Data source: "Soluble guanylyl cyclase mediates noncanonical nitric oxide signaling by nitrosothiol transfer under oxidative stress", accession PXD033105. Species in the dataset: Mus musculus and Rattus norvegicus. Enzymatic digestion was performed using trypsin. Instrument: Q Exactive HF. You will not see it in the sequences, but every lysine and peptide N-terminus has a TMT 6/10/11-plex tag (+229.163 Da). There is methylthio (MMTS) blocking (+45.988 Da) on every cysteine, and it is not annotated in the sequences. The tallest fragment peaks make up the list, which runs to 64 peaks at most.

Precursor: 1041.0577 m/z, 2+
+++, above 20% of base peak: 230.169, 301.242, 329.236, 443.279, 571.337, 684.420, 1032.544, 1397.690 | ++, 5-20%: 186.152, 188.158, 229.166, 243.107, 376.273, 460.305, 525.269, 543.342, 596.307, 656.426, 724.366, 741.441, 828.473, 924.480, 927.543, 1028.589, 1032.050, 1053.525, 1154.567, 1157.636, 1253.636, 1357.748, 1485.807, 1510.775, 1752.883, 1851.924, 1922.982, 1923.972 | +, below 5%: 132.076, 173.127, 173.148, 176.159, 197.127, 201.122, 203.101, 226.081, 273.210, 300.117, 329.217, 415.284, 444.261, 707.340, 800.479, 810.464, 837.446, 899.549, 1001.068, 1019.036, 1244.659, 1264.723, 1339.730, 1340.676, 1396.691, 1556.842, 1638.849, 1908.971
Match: VNQIGSVTESLQACK - 50%; else VNQIGSVTESIQACK - 50%
The sequence fits with Ile and with Leu.
Observed mass: 2080.101 Da
Ions assigned (best match): y1 +K = 376.273; y2 +C = 525.269; y3 +A = 596.307; y4 +Q = 724.366; y5 +L = 837.446; y6 +S = 924.480; y7 +E = 1053.525; y8 +T = 1154.567; y9 +V = 1253.636; y10 +S = 1340.676; y11 +G = 1397.690; y12 +I = 1510.775; y14 +NQ = 1752.883; b1 +V = 329.236; b2 +N = 443.279; b3 +Q = 571.337; b4 +I = 684.420; b5 +G = 741.441; b6 +S = 828.473; b7 +V = 927.543; b8 +T = 1028.589; b9 +E = 1157.636; b10 +S = 1244.659; b11 +L = 1357.748; b12 +Q = 1485.807; b13 +A = 1556.842; y4-NH3 = 707.340; b6-H2O = 810.464; b11-H2O = 1339.730; a1 = 301.242; a2 = 415.284; a3 = 543.342; a4 = 656.426; a6 = 800.479; a7 = 899.549; precursor-H2O^2 = 1032.050; precursor-NH3^2 = 1032.544; int(VT-CO) = 173.127; int(VT) = 201.122; int(NQ) = 243.107; whole tag = 230.169